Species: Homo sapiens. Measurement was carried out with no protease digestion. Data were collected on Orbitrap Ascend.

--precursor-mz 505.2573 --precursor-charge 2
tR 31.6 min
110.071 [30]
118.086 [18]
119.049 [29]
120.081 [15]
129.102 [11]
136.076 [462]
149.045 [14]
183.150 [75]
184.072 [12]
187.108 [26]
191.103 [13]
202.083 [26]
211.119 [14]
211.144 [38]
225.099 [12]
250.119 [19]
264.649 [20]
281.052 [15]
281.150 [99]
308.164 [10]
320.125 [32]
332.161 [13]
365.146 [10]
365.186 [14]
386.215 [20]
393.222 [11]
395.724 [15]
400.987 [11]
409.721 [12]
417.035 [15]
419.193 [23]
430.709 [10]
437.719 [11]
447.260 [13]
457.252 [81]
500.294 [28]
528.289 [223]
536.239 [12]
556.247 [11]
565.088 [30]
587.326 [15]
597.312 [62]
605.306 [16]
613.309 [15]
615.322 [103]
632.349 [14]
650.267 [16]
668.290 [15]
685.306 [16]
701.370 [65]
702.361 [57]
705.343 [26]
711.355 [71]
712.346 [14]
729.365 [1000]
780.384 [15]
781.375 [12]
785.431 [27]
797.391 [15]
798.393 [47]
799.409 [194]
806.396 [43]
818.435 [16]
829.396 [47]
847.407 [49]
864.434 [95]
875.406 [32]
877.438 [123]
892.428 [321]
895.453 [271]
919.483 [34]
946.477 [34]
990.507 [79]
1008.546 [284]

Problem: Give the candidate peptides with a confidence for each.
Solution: ARSAAASNYV - 0.99

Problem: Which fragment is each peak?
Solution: [(118.086, "y1"), (136.076, "imm Y"), (184.072, "int(SN-18)"), (202.083, "int(SN)"), (211.119, "b2-17"), (264.649, "b6^2"), (281.150, "y2"), (308.164, "b7^2"), (365.146, "int(SNY)"), (365.186, "b8^2"), (386.215, "b4"), (457.252, "b5"), (500.294, "a6"), (528.289, "b6"), (536.239, "y5-17"), (587.326, "a7"), (597.312, "b7-18"), (615.322, "b7"), (701.370, "a8"), (711.355, "b8-18"), (729.365, "b8"), (864.434, "a9"), (875.406, "b9-17"), (892.428, "b9")]

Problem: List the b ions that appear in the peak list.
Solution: b4, b5, b6, b7, b8 and b9.